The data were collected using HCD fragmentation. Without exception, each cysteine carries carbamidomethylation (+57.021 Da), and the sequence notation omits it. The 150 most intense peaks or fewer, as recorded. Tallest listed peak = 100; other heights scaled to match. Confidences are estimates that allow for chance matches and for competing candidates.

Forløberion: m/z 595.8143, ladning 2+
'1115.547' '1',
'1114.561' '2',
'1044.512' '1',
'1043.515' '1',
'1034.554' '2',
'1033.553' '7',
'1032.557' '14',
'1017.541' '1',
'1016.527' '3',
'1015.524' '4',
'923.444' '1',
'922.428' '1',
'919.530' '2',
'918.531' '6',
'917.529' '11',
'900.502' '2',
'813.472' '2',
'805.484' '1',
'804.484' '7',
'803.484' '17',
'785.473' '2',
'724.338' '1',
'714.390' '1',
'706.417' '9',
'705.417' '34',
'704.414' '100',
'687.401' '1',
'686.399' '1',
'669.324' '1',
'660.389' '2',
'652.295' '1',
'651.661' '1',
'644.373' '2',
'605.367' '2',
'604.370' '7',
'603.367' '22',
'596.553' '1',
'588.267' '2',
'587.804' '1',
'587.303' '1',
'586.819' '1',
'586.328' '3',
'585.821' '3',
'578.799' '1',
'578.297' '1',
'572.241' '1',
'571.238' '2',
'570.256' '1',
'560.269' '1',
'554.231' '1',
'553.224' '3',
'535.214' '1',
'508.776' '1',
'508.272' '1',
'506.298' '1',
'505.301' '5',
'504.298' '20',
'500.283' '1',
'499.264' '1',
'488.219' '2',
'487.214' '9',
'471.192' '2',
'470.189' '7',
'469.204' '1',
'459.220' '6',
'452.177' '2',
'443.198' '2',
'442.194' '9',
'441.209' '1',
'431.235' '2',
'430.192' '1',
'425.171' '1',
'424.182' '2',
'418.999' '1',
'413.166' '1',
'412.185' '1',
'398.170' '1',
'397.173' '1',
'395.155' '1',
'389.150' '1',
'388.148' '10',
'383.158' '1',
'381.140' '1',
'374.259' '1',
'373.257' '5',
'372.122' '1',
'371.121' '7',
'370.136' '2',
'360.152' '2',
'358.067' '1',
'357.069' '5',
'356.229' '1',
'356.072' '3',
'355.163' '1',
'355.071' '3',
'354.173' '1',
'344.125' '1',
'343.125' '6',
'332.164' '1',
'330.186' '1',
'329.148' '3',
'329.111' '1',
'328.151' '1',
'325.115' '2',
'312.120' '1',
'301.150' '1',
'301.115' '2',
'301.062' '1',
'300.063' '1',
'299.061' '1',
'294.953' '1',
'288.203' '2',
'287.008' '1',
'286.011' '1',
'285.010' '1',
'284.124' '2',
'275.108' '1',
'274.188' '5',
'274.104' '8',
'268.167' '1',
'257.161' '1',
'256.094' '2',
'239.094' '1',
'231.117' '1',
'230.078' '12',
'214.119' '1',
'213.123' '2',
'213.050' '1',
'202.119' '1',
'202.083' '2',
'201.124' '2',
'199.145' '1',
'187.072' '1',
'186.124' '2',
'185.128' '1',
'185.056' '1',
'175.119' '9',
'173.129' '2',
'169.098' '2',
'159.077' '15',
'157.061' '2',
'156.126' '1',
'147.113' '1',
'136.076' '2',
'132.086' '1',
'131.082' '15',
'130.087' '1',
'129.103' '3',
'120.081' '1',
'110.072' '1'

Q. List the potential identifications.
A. SADNVTVMVVR 99%

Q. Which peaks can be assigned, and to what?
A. 704.41 y6, 705.42 y6 13C, 603.37 y5, 504.30 y4, 803.48 y7, 159.08 b2, 131.08 a2, 1032.56 y9, 230.08 int(DN), 917.53 y8, 388.15 b4, 706.42 y6 13C2, 487.21 b5, 175.12 y1, 274.10 b3, 804.48 y7 13C, 470.19 b5-NH3, 1033.55 y9 13C, 371.12 b4-NH3, 604.37 y5 13C, 918.53 y8 13C, 459.22 a5, 373.26 y3, 274.19 y2, 505.30 y4 13C, 1015.52 y9-NH3, 329.15 int(DNV), 1016.53 y9-NH3 13C, 186.12 int(NV-CO), 488.22 b5 13C, 1034.55 y9 13C2, 201.12 int(VT), 571.24 b6-NH3, 256.09 b3-H2O, 471.19 b5-NH3 13C, 588.27 b6, 919.53 y8 13C2, 785.47 y7-H2O, 202.08 int(DN-CO), 900.50 y8-NH3, 360.15 a4, 173.13 int(VT-CO), 370.14 b4-H2O, 301.12 int(ADN), 431.24 int(VTVM), 805.48 y7 13C2, 570.26 b6-H2O, 257.16 y2-NH3, 214.12 int(NV), 231.12 int(VM), 389.15 b4 13C, 469.20 b5-H2O, 332.16 int(TVM), 572.24 b6-NH3 13C, 587.30 precursor-NH3²⁺, 669.32 b7-H2O, 508.27 y9-NH3²⁺, 374.26 y3 13C, 275.11 b3 13C, 372.12 b4-NH3 13C, 430.19 int(DNVT), 187.07 int(AD), 587.80 precursor-NH3²⁺ 13C, 508.78 y9-NH3²⁺ 13C, 686.40 y6-H2O, 132.09 a2 13C, 560.27 a6, 199.15 int(VV), 356.23 y3-NH3, 330.19 int(VMV)

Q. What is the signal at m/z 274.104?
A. The m/z 274.104 peak is b3, meaning the first 3 residues (SAD), charge 1+.

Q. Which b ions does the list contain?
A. b2, b3, b4, b5 and b6.

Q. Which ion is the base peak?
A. That peak, m/z 704.414, is y6: the last 6 residues (TVMVVR), charge 1+.

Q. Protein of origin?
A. Integrin-linked kinase-associated serine/threonine phosphatase 2C (ILKAP, Q9H0C8), residues 379 to 389.